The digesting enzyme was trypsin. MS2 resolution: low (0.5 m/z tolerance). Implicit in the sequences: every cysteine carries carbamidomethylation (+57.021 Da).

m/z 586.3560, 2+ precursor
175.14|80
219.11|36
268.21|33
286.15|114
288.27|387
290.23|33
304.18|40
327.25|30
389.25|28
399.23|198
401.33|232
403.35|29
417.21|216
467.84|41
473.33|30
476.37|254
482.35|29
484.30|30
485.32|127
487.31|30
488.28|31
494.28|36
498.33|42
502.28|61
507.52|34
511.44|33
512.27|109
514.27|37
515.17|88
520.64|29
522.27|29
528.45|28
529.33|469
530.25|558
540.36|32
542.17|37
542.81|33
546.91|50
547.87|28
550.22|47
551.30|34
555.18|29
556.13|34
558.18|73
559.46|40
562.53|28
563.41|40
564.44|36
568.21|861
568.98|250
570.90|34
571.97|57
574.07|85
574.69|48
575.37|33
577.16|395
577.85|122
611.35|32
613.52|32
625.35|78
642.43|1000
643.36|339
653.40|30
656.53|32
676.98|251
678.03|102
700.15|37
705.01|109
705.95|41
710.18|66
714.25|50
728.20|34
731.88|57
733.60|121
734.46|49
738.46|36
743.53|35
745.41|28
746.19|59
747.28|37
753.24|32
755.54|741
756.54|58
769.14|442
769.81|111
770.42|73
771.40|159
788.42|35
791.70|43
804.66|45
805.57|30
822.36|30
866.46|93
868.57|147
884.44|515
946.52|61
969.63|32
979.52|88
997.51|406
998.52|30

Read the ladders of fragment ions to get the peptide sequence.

The precursor sits at m/z 586.3560 with charge 2+, so the neutral mass is 1170.697 Da.

y series | from C-terminus | start H2O + H+ (19.018):
y2 288.27: +269.25 = possibly L/I + R
y3 401.33: +113.06 = L/I
y4 529.33: +128.00 = K/Q
y5 642.43: +113.10 = L/I
y6 755.54: +113.11 = L/I
y7 868.57: +113.03 = L/I
Whole peptide (MH+) minus the last y ion: 303.13 = possibly F + R, or M(+15.99) + R

b series, reading in from the N-terminus, initial value a proton (1.007):
b ion 304.18: +303.17 = possibly F + R, or M(+15.99) + R
b ion 417.21: +113.03 = L/I
b ion 530.25: +113.04 = L/I
b ion 771.40: +241.15 = possibly K/Q + L/I
b ion 884.44: +113.04 = L/I
b ion 997.51: +113.07 = L/I
Last b -> MH+ - H2O (whole peptide): 156.18 = R

What the steps support is [303.17]LLL(K/Q)LLR; they leave the rest open. Leu and Ile weigh the same, so both are written L.

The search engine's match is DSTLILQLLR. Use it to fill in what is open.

303.17: DST, 303.107 by calculation
Peptide mass: 1170.697 Da (calculated).

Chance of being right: 0.99
Explained peaks: 286.15 [b3-18]; 288.27 [y2]; 304.18 [b3]; 389.25 [a4]; 399.23 [b4-18]; 401.33 [y3]; 417.21 [b4]; 476.37 [y8-18(2+)]; 485.32 [y8(2+)]; 512.27 [b5-18 or y4-17]; 529.33 [y4]; 530.25 [b5]; 577.16 [parent-18(2+)]; 642.43 [y5]; 738.46 [y6-17]; 755.54 [y6]; 756.54 [y6+i]; 771.40 [b7]; 866.46 [b8-18]; 868.57 [y7]; 884.44 [b8]; 979.52 [b9-18]; 997.51 [b9]; 998.52 [b9+i]